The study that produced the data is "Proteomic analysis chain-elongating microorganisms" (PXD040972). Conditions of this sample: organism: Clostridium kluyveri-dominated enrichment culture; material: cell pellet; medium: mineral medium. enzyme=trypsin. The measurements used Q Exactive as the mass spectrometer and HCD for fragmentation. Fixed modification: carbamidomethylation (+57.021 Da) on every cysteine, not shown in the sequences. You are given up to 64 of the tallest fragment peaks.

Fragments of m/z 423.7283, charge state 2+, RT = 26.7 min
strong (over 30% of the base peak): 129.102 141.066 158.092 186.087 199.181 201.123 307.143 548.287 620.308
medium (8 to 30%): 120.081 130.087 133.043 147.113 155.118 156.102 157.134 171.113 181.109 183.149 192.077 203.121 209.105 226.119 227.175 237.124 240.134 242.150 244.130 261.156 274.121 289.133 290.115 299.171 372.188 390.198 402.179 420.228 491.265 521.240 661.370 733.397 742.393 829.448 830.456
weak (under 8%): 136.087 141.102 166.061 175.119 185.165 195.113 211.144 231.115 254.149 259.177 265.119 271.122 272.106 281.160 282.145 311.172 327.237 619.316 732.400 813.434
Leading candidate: NALQICK
How sure: 99%
Mods: only the fixed ones
Molecular formula: C35H63N11O11S
Theoretical neutral mass: 845.4429 Da
Precursor error: -1.0 ppm
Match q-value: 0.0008
Peak identities: [(307.14, "y2"), (158.09, "a2"), (548.29, "y4"), (129.10, "y1-H2O"), (186.09, "b2"), (661.37, "y5"), (147.11, "y1"), (420.23, "y3"), (289.13, "y2-H2O"), (299.17, "b3"), (130.09, "y1-NH3"), (133.04, "immonium C(cam)"), (290.12, "y2-NH3"), (402.18, "int(QIC)"), (282.15, "b3-NH3"), (732.40, "y6"), (281.16, "b3-H2O")]